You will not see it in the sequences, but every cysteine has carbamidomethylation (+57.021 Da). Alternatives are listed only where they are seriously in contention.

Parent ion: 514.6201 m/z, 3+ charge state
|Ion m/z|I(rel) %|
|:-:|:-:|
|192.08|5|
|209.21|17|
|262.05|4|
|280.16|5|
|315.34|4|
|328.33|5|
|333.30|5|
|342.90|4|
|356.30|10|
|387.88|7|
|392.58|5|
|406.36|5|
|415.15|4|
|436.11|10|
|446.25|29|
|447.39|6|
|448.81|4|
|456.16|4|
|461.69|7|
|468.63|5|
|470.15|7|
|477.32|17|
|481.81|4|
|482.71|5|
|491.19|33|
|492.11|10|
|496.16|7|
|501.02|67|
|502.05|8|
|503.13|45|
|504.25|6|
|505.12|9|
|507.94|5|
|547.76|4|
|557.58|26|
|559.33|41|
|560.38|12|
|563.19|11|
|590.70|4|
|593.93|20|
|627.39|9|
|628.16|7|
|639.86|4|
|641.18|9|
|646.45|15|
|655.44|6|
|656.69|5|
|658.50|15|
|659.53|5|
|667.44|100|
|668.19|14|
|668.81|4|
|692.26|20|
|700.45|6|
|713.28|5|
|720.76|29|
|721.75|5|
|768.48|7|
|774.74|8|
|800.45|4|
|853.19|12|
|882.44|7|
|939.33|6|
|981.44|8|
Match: AHFGELIKEQLTR (prob. 99%)
Elemental formula: C69H112N20O20
Monoisotopic mass: 1540.8362 Da
Precursor mass error: +1.5 ppm
Intensity explained: 39%
Cleavages seen: 7 of 12
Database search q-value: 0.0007
Neutral mass: 1540.838 Da
Residues whose order the peaks leave open: G4-E5, E9-R13
Peak labels: 209.21 is b2, 356.30 is b3, 387.88 is y6++, 448.81 is b8++, 491.19 is y12+++, 501.02 is y8++, 593.93 is y10++, 646.45 is y5, 655.44 is b6, 658.50 is y11-H2O++, 667.44 is y11++, 768.48 is b7, 774.74 is y6

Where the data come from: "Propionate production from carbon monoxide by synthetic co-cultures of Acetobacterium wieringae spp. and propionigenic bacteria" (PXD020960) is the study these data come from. Species in the dataset: Acetobacterium wieringae and Anaerotignum neopropionicum DSM 3847. Experimental condition: strain: Acetobacterium wieringae strain JM + Anaerotignum neopropionicum DSM 3847; material: cell pellet; treatment: carbon monoxide with 20 mM acetate; medium: basal medium with 1 mM formate, 0.1 g/L yeast extract, 20 mM acetate, CO/N2/CO2 (50:30:20) headspace; time: day 4; extract: SDS lysate, in-gel trypsin digest; fraction: gel slice 2. Peptides were produced with trypsin as the protease. Spectra from LTQ Orbitrap, fragmentation method CID. MS2 resolution: low (0.5 m/z tolerance).